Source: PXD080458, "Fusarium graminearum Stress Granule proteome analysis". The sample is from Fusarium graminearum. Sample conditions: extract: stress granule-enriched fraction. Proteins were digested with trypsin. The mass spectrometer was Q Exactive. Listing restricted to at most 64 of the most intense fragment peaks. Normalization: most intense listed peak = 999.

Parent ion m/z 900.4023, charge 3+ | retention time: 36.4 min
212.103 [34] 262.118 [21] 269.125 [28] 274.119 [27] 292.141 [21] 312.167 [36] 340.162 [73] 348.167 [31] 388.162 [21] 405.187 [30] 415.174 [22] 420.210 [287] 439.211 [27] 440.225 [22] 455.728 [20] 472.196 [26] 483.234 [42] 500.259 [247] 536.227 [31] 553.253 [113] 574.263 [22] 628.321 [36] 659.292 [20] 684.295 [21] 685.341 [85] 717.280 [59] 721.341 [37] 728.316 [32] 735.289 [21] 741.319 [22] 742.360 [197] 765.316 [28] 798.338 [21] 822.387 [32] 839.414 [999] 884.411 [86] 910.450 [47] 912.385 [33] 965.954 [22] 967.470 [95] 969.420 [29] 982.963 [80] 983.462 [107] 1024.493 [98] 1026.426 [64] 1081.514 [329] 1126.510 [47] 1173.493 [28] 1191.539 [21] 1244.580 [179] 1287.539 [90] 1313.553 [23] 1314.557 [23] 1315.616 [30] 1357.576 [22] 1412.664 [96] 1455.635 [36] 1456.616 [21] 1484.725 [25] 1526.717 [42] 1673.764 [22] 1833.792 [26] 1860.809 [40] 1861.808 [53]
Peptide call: GGFGGGGGGMPGHFNPAYGGGAPGGGAPGGGGR [very high]
PTMs: none; Precursor mass error: +0.3 ppm; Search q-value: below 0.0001; Species: Gibberella zeae; Precursor neutral mass: 2698.185 Da
Assignments: int(NP) (212.103); b3 (262.118); int(PGGG) (269.125); int(PGH) (292.141); int(PGGGA) (340.162); b6-H2O (415.174); y11(2+) (420.210); int(PGHF) (439.211); y12(2+) (455.728); b7-H2O (472.196); y6-NH3 (483.234); y6 (500.259); int(PGHFN) (553.253); y8 (628.321); y9 (685.341); b10-H2O (717.280); b17(2+) (728.316); b10 (735.289); y10 (742.360); y11-NH3 (822.387); y11 (839.414); y12 (910.450); y13 (967.470); y23(2+) (982.963); y23(2+) iso1 (983.462); y14 (1024.493); b13 (1026.426); y15 (1081.514); b14 (1173.493); y16 (1244.580); b15 (1287.539); y17 (1315.616); y18 (1412.664); b17 (1455.635); y19 (1526.717); b22 (1860.809); b22 iso1 (1861.808)